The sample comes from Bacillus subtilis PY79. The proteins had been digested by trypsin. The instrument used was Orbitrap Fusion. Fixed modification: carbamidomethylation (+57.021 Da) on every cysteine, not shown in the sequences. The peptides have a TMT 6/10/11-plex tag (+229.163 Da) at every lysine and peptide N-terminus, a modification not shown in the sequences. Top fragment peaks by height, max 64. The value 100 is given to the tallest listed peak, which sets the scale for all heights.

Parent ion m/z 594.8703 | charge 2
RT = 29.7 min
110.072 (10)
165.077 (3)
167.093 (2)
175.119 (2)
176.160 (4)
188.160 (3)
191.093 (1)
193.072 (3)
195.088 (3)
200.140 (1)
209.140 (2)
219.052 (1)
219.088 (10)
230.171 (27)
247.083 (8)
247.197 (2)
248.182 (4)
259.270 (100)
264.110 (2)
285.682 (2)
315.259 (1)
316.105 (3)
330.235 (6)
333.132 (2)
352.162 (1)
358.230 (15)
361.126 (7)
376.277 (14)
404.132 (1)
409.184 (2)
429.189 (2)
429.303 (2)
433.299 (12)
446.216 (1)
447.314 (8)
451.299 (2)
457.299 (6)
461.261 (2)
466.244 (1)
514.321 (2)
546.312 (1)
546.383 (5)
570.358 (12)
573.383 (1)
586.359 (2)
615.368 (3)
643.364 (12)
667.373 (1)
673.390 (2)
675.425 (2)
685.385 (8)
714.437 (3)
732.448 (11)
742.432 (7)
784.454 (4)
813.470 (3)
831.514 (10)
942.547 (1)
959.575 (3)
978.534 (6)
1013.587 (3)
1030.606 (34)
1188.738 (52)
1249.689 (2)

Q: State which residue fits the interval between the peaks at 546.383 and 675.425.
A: Gap of 129.042 observed, consistent with residue mass 129.043 for glutamate (E).

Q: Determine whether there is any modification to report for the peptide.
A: None to report.

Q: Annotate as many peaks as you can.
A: precursor 1188.74 | whole tag 230.17 | b1 358.23 | y1 376.28 | b4 643.36 | y5 732.45 | y6 831.51 | y2 447.31 | b5 742.43 | a1 330.24 | b2 457.30 | y3 546.38 | b6 813.47 | a4 615.37 | y5-18 714.44 | a2 429.30 | b3 514.32 | precursor-17(2+) 586.36 | y4 675.43

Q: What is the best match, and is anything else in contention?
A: QVGEVAK
Est. probability: 0.99
Other contenders: none

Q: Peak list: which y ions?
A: y1, y2, y3, y4, y5 and y6.

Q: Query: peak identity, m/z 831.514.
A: The m/z 831.514 peak is y6, meaning the last 6 residues (VGEVAK), charge 1+.